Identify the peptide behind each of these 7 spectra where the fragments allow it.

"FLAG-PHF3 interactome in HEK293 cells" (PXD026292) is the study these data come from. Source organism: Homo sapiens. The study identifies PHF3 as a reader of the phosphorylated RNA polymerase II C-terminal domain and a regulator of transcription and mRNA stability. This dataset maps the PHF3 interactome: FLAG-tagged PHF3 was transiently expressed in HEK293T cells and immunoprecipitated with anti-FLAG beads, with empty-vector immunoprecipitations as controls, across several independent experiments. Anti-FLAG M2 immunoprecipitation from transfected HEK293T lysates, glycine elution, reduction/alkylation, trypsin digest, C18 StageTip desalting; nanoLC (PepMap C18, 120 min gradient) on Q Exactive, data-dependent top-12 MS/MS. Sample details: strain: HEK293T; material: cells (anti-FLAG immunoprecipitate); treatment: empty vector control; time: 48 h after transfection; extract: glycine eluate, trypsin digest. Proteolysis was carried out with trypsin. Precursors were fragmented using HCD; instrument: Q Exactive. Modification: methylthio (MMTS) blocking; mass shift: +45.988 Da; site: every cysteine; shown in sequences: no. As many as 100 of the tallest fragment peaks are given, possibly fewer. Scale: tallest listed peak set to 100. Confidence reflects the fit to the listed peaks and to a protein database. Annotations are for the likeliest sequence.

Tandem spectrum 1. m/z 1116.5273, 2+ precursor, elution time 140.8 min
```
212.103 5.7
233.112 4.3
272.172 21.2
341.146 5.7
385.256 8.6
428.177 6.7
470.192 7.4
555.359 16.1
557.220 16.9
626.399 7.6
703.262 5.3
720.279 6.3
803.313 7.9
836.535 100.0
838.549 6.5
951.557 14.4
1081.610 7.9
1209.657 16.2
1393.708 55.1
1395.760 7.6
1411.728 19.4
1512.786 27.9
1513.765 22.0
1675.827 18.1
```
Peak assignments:
272.172  y2 +PR
385.256  y3 +I
555.359  y5 +GI
626.399  y6 +A
836.535  y8 +PL
951.557  y9 +D
1209.657  y11 +EE
1411.728  y12 +W(+15.99)
1512.786  y13 +T
1675.827  y14 +Y
428.177  b4
557.220  b5 +E
720.279  b6 +Y
1393.708  y12-H2O
703.262  b6-NH3
803.313  b7-H2O
212.103  PN internal
341.146  PNE internal
470.192  PNEE internal
Putative IDs:
1. SPNEEYTW(+15.99)EEDPLAGIIPR - 90%

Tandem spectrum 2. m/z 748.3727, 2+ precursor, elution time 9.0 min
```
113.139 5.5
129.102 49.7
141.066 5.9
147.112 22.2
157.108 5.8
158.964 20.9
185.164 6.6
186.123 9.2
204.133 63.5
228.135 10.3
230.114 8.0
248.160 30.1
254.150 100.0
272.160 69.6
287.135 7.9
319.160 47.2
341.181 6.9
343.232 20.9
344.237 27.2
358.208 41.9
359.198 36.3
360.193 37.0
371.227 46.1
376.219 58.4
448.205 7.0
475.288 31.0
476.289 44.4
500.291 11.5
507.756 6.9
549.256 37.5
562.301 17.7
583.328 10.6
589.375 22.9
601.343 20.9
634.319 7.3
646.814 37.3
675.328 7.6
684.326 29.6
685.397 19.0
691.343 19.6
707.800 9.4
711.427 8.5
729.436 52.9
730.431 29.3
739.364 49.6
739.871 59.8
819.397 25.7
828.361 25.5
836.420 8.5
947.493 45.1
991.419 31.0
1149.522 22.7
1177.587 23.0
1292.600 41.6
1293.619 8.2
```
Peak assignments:
147.112  y1 +K
204.133  y2 +G
319.160  y3 +N(+0.98)
448.205  y4 +E
549.256  y5 +T
562.301  b4
691.343  b5 +E
819.397  b6 +Q
947.493  b7 +K
1177.587  b9 +TE
1292.600  b10 +N(+0.98)
646.814  b10++
675.328  b11++ +G
129.102  y1-H2O
186.123  y2-H2O
739.364  precursor-H2O++
739.871  precursor-NH3++
358.208  QKT internal
Putative IDs:
1. RYLEEQKTEN(+0.98)GK - 99%

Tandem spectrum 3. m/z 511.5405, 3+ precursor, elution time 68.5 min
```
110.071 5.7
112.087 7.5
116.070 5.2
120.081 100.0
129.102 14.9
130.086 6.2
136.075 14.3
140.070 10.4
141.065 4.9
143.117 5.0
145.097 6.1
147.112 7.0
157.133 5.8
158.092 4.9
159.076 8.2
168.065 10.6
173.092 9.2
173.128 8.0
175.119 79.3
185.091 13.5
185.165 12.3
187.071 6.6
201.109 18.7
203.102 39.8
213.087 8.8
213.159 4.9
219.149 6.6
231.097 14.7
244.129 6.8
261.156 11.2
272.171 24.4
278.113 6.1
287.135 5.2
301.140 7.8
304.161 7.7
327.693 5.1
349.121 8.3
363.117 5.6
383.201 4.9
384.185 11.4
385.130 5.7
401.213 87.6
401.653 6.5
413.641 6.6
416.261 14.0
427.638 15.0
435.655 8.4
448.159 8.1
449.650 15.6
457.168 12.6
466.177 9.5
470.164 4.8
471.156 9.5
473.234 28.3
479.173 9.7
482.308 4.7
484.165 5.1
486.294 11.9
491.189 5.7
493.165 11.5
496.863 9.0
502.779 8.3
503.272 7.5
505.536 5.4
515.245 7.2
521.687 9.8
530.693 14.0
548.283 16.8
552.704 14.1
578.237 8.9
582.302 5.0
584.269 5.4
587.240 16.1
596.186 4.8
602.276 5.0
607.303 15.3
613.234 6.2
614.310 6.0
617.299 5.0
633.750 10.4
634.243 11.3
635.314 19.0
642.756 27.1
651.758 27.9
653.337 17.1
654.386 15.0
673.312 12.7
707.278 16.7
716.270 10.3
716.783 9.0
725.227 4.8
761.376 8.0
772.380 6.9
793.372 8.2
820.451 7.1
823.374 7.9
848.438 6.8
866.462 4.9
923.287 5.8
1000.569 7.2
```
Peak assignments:
175.119  y1 +R
304.161  y2 +E
401.213  y3 +P
201.109  y3++
548.283  y4 +F
635.314  y5 +S
401.653  y6++ +E(+37.95)
466.177  y7++ +E
530.693  y8++ +E
587.240  y9++ +L
651.758  y10++ +E
716.270  y11++ +E
231.097  b2 +TE
602.276  b5 +ELE
158.092  y1-NH3
287.135  y2-NH3
383.201  y3-H2O
384.185  y3-NH3
617.299  y5-H2O
457.168  y7-H2O++
521.687  y8-H2O++
578.237  y9-H2O++
642.756  y10-H2O++
707.278  y11-H2O++
213.087  b2-H2O
203.102  a2
505.536  precursor-H2O+++
112.087  immonium R-NH3
120.081  immonium F
Putative IDs:
1. TEELEEESFPER + a calcium ion in place of two protons (+37.947 Da) (site open) - 90%

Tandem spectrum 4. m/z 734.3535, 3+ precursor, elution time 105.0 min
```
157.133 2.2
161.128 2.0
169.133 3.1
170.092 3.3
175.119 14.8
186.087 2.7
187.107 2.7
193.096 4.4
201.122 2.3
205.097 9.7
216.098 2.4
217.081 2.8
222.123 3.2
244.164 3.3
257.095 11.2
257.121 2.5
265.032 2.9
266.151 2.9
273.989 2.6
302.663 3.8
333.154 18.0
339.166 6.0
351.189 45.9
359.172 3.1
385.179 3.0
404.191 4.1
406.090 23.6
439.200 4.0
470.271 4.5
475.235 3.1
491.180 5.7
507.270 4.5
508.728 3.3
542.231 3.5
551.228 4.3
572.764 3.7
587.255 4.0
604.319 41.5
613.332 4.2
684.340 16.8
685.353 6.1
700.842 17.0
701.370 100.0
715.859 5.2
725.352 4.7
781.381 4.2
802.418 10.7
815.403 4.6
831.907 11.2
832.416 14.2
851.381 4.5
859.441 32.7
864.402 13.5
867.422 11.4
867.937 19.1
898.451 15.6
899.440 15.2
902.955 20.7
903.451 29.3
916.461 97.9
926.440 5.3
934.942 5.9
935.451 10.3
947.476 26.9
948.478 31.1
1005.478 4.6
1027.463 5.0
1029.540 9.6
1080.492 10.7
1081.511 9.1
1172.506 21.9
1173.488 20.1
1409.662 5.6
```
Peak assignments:
175.119  y1 +R
507.270  y4 +AFN
604.319  y5 +P
302.663  y5++
701.370  y6 +P
351.189  y6++
802.418  y7 +T
859.441  y8 +G
916.461  y9 +G
1029.540  y10 +I
899.440  y18++
934.942  y19++ +A
205.097  b2 +FG
333.154  b3 +Q
404.191  b4 +A
475.235  b5 +A
1172.506  b12
684.340  y6-NH3
898.451  y9-H2O
902.955  y19-CH4SO++
926.440  y19-NH3++
186.087  GQ internal
216.098  GGT internal
257.121  GQA internal
266.151  PPA internal
903.451  y19-CH4SO++ iso1
935.451  y19++ iso1
Putative IDs:
1. FGQAATM(+15.99)EGIGAIGGTPPAFNR with a sodium ion in place of a proton (+21.982 Da) (unlocalised) - 90%

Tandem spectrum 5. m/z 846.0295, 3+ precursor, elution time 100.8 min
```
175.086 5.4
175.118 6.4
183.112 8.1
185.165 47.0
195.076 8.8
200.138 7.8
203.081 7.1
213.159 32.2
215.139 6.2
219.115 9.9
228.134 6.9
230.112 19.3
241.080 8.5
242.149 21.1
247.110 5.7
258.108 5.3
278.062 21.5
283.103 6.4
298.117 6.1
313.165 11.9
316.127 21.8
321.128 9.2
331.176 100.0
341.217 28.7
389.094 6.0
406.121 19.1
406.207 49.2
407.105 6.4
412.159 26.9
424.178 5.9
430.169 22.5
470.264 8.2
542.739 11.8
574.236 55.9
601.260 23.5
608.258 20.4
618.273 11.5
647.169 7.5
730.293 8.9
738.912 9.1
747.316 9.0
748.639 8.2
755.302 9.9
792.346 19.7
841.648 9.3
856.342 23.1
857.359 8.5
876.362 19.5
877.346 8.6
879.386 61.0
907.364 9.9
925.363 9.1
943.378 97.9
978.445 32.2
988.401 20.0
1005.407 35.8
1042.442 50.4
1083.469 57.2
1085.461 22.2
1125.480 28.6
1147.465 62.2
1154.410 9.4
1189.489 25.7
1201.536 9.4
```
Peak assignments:
755.302  y6
856.342  y7 +T
943.378  y8 +S
1042.442  y9 +V
1189.489  y10 +M(+15.99)
213.159  b2 +VL
341.217  b3 +Q
618.273  b5 +CQ
747.316  b6 +E
876.362  b7 +E
1005.407  b8 +E
925.363  y8-H2O
1125.480  y10-CH4SO
730.293  b6-NH3
1201.536  b10-H2O
185.165  a2
389.094  CQE-H2O internal
406.121  QCQ internal
407.105  CQE internal
Putative IDs:
1. VLQCQEEELTQM(+15.99)VSTM(+31.99)SDGWK - 45%
2. VLQCQEEELTQM(+15.99)VSTMSDGW(+31.99)K - 40%
The doubt is over which residue is modified.

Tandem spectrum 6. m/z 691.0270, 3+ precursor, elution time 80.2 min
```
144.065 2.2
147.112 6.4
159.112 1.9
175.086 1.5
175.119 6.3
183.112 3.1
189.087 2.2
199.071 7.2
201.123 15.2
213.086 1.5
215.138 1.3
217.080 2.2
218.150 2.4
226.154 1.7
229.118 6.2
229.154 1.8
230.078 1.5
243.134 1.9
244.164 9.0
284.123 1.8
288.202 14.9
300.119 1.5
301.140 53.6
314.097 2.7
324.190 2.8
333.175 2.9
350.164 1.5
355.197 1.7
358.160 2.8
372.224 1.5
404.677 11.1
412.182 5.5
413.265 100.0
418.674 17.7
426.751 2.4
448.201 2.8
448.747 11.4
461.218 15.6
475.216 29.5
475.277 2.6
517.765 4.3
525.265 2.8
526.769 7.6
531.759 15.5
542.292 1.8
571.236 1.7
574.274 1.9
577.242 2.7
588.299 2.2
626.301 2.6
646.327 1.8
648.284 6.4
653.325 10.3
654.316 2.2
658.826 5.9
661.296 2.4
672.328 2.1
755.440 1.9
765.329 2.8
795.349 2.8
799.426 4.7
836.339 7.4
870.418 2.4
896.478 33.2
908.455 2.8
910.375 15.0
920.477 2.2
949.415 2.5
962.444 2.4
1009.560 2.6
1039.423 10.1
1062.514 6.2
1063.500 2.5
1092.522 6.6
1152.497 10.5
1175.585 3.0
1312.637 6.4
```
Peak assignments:
147.112  y1 +K
244.164  y2 +P
372.224  y3 +Q
799.426  y7
896.478  y8 +P
448.747  y8++
1009.560  y9 +L
230.078  b3 +GN(+0.98)G
836.339  b8
418.674  b8++
949.415  b9 +L
475.216  b9++
1062.514  b10 +L
531.759  b10++
1175.585  b11 +L
588.299  b11++
226.154  y2-H2O
355.197  y3-NH3
1312.637  b13-NH3
284.123  PGE internal
412.182  PGEQ internal
525.265  PGEQI internal
653.325  PGEQIQ internal
Putative IDs:
1. GN(+0.98)GHFQGHLLLPGEQIQPK - 90%

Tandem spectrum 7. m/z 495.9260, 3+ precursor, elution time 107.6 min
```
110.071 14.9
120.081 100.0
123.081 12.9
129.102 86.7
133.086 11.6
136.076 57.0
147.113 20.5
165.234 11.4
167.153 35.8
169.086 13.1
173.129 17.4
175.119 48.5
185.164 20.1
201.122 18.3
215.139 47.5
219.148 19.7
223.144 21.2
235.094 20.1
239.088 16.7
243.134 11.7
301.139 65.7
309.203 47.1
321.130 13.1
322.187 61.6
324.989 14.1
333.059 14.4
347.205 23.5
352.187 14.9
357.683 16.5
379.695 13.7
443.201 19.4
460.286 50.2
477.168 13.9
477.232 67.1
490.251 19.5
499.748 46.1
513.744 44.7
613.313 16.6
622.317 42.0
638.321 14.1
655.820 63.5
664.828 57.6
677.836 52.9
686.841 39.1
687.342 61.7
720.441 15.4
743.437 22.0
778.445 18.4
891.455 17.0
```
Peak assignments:
175.119  y1 +R
347.205  y3 +TA
460.286  y4 +L
720.441  y6 +FL
622.317  y10++
686.841  y11++ +E
243.134  b2 +IE
513.744  b8++
613.313  y10-H2O++
677.836  y11-H2O++
215.139  a2
490.251  precursor-NH3+++
120.081  immonium F
687.342  y11++ iso1
Putative IDs:
1. IEEIKDFLLTAR + a calcium ion in place of two protons (+37.947 Da) (site open) - 90%